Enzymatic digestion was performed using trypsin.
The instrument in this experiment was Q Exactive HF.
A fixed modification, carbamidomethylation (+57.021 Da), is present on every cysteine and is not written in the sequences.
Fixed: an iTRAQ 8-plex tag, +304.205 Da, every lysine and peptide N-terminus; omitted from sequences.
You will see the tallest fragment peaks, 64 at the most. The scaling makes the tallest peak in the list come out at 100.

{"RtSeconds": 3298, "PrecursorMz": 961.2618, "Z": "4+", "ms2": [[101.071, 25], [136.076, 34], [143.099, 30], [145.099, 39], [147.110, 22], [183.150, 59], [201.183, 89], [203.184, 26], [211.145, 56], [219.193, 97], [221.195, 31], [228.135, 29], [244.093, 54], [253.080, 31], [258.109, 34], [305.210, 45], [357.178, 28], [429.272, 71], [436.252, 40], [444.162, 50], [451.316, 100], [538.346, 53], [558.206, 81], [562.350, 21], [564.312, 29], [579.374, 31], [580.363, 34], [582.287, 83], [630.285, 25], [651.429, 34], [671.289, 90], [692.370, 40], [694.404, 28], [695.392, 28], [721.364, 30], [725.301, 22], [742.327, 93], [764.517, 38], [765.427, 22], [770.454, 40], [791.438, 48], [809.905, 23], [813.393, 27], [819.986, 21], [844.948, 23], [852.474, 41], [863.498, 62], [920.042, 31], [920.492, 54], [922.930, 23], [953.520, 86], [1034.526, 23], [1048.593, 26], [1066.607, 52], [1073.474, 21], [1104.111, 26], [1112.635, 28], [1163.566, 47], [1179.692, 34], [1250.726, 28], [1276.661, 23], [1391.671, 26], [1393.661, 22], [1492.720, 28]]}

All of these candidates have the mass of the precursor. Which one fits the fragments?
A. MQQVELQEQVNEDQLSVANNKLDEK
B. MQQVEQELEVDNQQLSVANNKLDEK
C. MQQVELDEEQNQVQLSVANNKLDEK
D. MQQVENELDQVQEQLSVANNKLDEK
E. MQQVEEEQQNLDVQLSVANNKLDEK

MQQVENELDQVQEQLSVANNKLDEK, option D. Matched fragment ions of the b and y series: 12 for A, 12 for B, 12 for C, 18 for D and 12 for E.

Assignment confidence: high, 99%
What each peak is: 101.071 Q immonium, 357.178 int QVE, 436.252 b1, 451.316 y1, 562.350 y2-H2O, 564.312 b2, 580.363 y2, 692.370 b3, 695.392 y3, 770.454 y8^2, 791.438 b4, 819.986 y9^2, 863.498 y10^2, 920.042 y11^2, 920.492 b5, 1034.526 b6, 1048.593 y13^2, 1104.111 y14-NH3^2, 1112.635 y14^2, 1163.566 b7, 1276.661 b8, 1391.671 b9